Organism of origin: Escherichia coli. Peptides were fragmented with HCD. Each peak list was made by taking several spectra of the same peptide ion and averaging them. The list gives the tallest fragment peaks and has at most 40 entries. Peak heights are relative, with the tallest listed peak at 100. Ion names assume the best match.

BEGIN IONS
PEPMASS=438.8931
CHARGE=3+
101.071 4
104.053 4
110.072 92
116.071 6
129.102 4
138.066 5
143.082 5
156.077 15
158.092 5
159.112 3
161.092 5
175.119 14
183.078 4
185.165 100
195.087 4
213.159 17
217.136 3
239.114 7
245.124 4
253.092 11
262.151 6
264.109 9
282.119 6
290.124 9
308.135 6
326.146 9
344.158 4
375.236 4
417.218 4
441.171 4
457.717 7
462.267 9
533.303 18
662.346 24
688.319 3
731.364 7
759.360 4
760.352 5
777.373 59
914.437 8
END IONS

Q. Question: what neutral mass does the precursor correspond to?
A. That works out to 1313.657 Da: (m/z − 1.00728) × 3.

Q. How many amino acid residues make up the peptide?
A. Peptide length = 12 residues.

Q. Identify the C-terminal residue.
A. Residue: arginine (R).

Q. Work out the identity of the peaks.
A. 175.119 = y(1), 262.151 = y(2), 375.236 = y(3), 462.267 = y(4), 533.303 = y(5), 662.346 = y(6), 777.373 = y(7), 914.437 = y(8), 457.717 = y(8)^2, 213.159 = b(2), 158.092 = y(1)-NH3, 245.124 = y(2)-NH3, 759.360 = y(7)-H2O, 760.352 = y(7)-NH3, 185.165 = a(2), 239.114 = internal TH, 253.092 = internal HN(deam), 308.135 = internal STH-H2O, 326.146 = internal STH, 441.171 = internal STHN(deam), 110.072 = H immonium

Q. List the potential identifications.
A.
- LVSTHN(deam)EASLSR (prob. 99%)

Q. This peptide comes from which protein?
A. Bifunctional protein PutA (putA, P09546), residues 219 to 230.

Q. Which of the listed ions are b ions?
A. b2.